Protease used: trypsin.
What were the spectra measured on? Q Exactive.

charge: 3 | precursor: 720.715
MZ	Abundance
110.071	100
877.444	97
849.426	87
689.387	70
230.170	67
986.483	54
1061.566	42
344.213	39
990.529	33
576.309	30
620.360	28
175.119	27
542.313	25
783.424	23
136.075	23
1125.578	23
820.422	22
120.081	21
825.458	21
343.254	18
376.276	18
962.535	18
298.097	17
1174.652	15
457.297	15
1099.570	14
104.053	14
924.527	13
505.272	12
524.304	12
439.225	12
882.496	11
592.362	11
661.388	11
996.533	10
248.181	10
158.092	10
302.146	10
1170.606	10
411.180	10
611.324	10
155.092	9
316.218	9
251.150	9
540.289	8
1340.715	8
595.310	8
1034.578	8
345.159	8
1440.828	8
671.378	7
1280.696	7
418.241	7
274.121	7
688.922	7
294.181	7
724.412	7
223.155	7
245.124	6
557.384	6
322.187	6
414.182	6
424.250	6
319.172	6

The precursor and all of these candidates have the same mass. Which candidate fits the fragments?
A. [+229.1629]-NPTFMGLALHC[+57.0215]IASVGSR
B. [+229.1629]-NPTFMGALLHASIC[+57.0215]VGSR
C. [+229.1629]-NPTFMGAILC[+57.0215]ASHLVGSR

Candidate A, [+229.1629]-NPTFMGLALHC[+57.0215]IASVGSR. Counting the matched b and y ions gives 18 for A, 14 for B and 13 for C.

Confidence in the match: 99%
Fragment assignments: 104.053 is imm(M); 110.071 is imm(H); 120.081 is imm(F); 158.092 is y1-NH3; 175.119 is y1; 223.155 is internal LH-CO; 230.170 is intact tag; 245.124 is y2-NH3; 251.150 is internal LH; 274.121 is internal C[+57.0215]I; 298.097 is internal HC[+57.0215]; 302.146 is y3-NH3; 316.218 is a1; 319.172 is y3; 322.187 is internal ALH; 344.213 is b1; 345.159 is internal C[+57.0215]IA; 411.180 is internal LHC[+57.0215]; 418.241 is y4; 505.272 is y5; 524.304 is b3-H2O; 542.313 is b3; 576.309 is y6; 661.388 is a4; 671.378 is b4-H2O; 689.387 is b4; 820.422 is b5; 849.426 is y8; 877.444 is b6; 962.535 is a7; 986.483 is y9; 990.529 is b7; 1061.566 is b8; 1099.570 is y10; 1170.606 is y11; 1174.652 is b9; 1340.715 is y13